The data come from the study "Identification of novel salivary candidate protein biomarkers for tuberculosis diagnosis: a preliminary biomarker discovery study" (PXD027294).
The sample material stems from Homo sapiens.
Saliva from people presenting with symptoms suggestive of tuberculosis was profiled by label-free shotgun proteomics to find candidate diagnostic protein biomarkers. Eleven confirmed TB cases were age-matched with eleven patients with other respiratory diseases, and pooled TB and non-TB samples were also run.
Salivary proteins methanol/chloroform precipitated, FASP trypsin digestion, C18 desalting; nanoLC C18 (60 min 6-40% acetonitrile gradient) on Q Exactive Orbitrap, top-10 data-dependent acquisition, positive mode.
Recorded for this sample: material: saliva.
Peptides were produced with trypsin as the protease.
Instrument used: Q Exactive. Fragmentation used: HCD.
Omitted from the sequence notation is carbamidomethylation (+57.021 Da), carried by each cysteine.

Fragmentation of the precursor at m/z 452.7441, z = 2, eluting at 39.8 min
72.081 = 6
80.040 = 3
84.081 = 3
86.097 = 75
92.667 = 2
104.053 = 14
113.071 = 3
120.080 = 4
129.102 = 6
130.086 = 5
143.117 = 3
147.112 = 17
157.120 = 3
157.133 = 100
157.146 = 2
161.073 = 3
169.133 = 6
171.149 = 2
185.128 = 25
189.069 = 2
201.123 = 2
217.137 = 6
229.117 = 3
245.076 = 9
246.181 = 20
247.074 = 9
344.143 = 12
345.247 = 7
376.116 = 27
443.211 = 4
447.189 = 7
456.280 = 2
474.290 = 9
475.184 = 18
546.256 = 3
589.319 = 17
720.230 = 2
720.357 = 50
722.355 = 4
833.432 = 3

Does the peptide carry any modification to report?
No modification to report.

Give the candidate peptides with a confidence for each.
#1 ALMDEVVK | confident, 99%

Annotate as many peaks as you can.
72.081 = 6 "imm. V"
80.040 = 3 "?"
84.081 = 3 "imm. K-17"
86.097 = 75 "imm. L/I"
92.667 = 2 "?"
104.053 = 14 "imm. M"
113.071 = 3 "?"
120.080 = 4 "?"
129.102 = 6 "y1-18"
130.086 = 5 "y1-17"
143.117 = 3 "?"
147.112 = 17 "y1"
157.120 = 3 "?"
157.133 = 100 "a2"
157.146 = 2 "?"
161.073 = 3 "?"
169.133 = 6 "?"
171.149 = 2 "?"
185.128 = 25 "b2"
189.069 = 2 "?"
201.123 = 2 "int EV-28"
217.137 = 6 "?"
229.117 = 3 "int EV"
245.076 = 9 "int DE"
246.181 = 20 "y2"
247.074 = 9 "int MD"
344.143 = 12 "int DEV"
345.247 = 7 "y3"
376.116 = 27 "int MDE"
443.211 = 4 "int DEVV"
447.189 = 7 "?"
456.280 = 2 "y4-18"
474.290 = 9 "y4"
475.184 = 18 "int MDEV"
546.256 = 3 "?"
589.319 = 17 "y5"
720.230 = 2 "?"
720.357 = 50 "y6"
722.355 = 4 "?"
833.432 = 3 "?"

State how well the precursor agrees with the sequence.
Error in ppm: +0.1 (calculated m/z 452.7441).

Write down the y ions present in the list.
y1, y2, y3, y4, y5 and y6.

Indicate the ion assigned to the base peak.
Peak m/z 157.133 -> a2: the first 2 residues (AL), charge 1+, minus CO.

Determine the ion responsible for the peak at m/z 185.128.
m/z 185.128 is due to b2, that is, the first 2 residues (AL), charge 1+.